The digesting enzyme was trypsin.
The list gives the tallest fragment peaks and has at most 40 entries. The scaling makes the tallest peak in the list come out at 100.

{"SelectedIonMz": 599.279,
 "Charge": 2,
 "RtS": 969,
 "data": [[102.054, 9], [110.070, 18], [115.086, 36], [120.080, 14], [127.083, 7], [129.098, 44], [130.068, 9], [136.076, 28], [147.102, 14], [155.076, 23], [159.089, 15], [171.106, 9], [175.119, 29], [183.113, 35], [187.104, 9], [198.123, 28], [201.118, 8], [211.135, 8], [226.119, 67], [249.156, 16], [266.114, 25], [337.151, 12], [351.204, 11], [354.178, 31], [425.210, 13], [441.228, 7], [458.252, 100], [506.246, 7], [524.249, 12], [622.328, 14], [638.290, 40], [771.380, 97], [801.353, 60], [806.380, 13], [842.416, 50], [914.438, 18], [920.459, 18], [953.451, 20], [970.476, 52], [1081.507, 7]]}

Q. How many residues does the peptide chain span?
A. 10 residues long.

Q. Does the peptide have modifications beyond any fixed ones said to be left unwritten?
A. No, there is none to report.

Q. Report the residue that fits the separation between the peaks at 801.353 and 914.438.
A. Gap: 113.085 | Match: leucine or isoleucine (L/I) | Residue mass: 113.084

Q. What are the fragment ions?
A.
175.119	y1
524.249	y4
638.290	y5
801.353	y6
914.438	y7
506.246	y8++
266.114	b3-H2O
102.054	a1
136.076	imm. Y

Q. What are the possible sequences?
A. EGPLYNYADR
P(correct): 99%